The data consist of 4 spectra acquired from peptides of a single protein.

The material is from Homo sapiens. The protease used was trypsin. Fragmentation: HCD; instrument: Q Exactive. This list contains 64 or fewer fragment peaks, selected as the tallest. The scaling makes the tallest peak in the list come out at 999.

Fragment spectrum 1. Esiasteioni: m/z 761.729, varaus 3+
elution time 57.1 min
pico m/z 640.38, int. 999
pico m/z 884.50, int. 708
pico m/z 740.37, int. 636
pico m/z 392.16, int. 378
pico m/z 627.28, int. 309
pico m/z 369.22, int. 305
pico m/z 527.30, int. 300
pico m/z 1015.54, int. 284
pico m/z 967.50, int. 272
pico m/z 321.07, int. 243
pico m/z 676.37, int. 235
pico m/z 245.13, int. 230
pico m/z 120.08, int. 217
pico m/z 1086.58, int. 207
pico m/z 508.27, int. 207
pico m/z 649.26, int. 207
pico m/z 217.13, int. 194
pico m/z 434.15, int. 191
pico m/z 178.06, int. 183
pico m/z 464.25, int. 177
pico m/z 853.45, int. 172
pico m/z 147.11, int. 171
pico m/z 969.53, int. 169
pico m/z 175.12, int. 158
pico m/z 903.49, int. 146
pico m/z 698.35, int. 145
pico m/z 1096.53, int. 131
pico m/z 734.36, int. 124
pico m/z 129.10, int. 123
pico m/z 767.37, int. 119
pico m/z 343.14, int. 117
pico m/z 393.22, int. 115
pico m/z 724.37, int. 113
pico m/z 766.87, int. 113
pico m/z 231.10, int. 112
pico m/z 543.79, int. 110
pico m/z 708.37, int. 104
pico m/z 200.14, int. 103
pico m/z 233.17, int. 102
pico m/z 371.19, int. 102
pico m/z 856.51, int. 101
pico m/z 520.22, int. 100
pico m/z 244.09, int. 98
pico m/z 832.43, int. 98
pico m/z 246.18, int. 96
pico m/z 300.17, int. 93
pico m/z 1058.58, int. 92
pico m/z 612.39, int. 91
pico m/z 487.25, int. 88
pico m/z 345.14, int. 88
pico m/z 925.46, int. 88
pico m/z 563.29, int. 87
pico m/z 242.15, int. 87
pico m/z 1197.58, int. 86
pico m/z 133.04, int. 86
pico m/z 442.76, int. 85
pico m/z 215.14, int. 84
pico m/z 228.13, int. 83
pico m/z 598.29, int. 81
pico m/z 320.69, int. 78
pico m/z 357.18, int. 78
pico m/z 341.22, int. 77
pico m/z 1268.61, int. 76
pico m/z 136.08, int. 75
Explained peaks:
F immonium: 120.08
y1-H2O: 129.10
y1: 147.11
internal NI-CO: 200.14
internal PF-CO: 217.13
internal NI: 228.13
internal TE: 231.10
internal EN: 244.09
internal PF: 245.13
y2: 246.18
b5++: 320.69
internal NII: 341.22
internal TEN: 345.14
internal ENI: 357.18
b6++: 369.22
internal QEL: 371.19
y3: 393.22
b7++: 442.76
y4: 464.25
b8++: 508.27
b4: 527.30
b9++: 543.79
y5-CH4SO: 563.29
a5: 612.39
y5: 627.28
b5: 640.38
y6-CH4SO: 676.37
y6: 740.37
y7: 853.45
a7: 856.51
b7: 884.50
y8-CH4SO: 903.49
y8: 967.50
b8: 1015.54
a9: 1058.58
b9: 1086.58
y9: 1096.53
y10: 1197.58
y11: 1268.61
ID: IRQELPFMATENIIM[+31.9898]AM[+15.9949]VK
ID confidence: 90%

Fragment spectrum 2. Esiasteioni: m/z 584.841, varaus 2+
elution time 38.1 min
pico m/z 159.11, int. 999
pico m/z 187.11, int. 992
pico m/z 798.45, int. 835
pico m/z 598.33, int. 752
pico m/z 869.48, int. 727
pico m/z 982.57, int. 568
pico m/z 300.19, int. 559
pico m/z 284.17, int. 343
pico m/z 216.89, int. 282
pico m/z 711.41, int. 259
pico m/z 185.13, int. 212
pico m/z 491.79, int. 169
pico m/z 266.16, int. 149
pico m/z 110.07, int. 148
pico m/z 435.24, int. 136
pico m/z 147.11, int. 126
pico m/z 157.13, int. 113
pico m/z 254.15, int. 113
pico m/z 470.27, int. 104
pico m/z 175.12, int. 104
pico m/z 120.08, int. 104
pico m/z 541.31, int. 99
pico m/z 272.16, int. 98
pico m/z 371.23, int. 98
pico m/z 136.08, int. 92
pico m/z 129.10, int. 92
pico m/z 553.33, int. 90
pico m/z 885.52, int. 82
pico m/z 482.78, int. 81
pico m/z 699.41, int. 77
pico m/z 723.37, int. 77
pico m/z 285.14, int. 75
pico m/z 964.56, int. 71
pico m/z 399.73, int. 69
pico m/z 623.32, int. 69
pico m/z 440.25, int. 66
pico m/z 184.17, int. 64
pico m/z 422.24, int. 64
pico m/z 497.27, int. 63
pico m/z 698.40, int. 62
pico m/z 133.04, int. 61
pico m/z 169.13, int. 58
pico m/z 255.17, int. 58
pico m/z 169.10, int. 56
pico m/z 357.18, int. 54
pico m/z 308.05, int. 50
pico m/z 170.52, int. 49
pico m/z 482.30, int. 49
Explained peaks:
H immonium: 110.07
y1-H2O: 129.10
y1: 147.11
internal LA-CO: 157.13
a2: 159.11
b2-H2O: 169.10
internal LA: 185.13
b2: 187.11
internal LAS-H2O: 254.15
y2-H2O: 266.16
internal LAS: 272.16
y2: 284.17
b3: 300.19
b4: 371.23
y8++: 399.73
y9++: 435.24
b5-H2O: 440.25
y4: 470.27
y10-H2O++: 482.78
y10++: 491.79
y5: 541.31
b6-H2O: 553.33
y6: 598.33
b8: 699.41
y7: 711.41
y8: 798.45
y9: 869.48
b10: 885.52
y10-H2O: 964.56
y10: 982.57
ID: SVLASLGASVHK
ID confidence: 99%

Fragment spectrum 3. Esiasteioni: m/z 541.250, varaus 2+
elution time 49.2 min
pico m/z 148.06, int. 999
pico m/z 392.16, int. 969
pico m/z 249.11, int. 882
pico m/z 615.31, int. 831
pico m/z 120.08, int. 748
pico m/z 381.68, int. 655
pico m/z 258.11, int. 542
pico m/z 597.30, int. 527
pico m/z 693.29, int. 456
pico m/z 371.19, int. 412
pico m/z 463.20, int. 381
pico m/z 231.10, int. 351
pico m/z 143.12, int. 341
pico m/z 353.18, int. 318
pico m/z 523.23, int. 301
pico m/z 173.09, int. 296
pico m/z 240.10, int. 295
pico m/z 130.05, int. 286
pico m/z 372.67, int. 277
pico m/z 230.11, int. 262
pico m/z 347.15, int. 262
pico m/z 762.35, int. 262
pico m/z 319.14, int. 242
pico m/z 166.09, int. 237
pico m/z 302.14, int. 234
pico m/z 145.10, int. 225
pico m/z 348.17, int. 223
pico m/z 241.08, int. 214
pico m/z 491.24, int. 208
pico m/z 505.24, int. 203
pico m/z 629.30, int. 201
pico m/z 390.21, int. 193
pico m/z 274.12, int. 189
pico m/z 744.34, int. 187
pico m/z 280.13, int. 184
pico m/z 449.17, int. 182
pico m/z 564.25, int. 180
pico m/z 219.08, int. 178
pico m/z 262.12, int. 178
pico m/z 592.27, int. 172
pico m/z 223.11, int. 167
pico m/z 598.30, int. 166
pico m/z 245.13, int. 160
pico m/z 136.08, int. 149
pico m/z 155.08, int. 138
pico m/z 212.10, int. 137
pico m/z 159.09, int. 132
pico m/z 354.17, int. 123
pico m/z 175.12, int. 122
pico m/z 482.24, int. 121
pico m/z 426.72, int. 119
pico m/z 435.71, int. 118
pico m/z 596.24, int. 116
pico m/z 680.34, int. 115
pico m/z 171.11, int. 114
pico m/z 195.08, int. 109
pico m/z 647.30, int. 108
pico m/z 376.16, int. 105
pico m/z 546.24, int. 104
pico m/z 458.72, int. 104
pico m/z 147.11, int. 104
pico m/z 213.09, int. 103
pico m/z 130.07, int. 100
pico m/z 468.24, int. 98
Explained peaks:
F immonium: 120.08
y1-H2O: 130.05
internal AT-CO: 145.10
y1: 148.06
internal AT-H2O: 155.08
internal AT: 173.09
internal M[+15.9949]A: 219.08
a2: 230.11
y2-H2O: 231.10
b2-H2O: 240.10
b2-NH3: 241.08
internal PF: 245.13
y2: 249.11
b2: 258.11
y3-H2O: 302.14
b3-H2O: 353.18
b3-NH3: 354.17
b3: 371.19
internal PFM[+15.9949]: 392.16
y4-H2O: 449.17
internal PFM[+15.9949]A: 463.20
internal PFM[+15.9949]AT: 564.25
y5-H2O: 596.24
b5-H2O: 597.30
b5: 615.31
y6-H2O: 693.29
b6-H2O: 744.34
b6: 762.35
ID: QELPFM[+15.9949]ATE
ID confidence: 99%

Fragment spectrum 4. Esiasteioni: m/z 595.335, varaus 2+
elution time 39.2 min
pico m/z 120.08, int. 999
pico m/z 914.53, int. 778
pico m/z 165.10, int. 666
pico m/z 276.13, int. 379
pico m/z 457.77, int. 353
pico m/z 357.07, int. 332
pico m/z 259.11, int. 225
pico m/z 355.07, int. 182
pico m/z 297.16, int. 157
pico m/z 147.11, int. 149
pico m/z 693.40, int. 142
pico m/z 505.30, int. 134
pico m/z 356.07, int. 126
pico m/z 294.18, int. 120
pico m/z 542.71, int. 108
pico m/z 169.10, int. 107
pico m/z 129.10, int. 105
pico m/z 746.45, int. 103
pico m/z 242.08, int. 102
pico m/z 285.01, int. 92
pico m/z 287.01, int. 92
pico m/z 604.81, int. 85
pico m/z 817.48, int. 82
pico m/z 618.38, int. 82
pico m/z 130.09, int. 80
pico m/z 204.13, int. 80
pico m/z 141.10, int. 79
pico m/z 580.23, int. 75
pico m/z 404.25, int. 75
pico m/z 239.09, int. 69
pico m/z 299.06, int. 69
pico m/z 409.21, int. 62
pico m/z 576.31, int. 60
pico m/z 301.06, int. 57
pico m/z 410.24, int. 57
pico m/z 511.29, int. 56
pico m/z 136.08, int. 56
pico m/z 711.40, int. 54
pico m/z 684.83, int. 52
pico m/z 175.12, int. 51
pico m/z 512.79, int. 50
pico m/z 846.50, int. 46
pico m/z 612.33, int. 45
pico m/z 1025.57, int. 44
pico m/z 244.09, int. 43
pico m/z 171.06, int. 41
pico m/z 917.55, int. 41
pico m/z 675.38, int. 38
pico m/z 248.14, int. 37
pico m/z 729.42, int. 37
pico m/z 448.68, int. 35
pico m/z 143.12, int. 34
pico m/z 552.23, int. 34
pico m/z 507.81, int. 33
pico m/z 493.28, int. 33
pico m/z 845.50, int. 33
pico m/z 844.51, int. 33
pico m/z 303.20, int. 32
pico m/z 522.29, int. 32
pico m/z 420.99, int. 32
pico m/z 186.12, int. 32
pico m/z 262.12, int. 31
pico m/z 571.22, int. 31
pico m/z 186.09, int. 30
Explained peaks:
F immonium: 120.08
y1-H2O: 129.10
y1-NH3: 130.09
internal PA-CO: 141.10
y1: 147.11
internal PA: 169.10
y2-H2O: 186.12
y2: 204.13
a2: 248.14
b2-NH3: 259.11
b2: 276.13
internal QPA: 297.16
y3: 303.20
y4: 404.25
internal PAQL: 410.24
y9++: 457.77
y5: 505.30
internal PAQLT: 511.29
y10-H2O++: 512.79
internal PAQLTT: 612.33
y6: 618.38
y7: 746.45
y8: 817.48
y9: 914.53
y10-NH3: 1025.57
ID: FQPAQLTTVGK
ID confidence: 99%

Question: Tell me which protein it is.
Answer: Adenylosuccinate lyase (ADSL, P30566).

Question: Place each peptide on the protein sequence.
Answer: FQPAQLTTVGK (160-170), SVLASLGASVHK (253-264), IRQELPFMATENIIMAMVK (373-391), QELPFMATE (375-383).

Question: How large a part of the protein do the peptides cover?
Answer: covered=42; length=484 residues; coverage=9%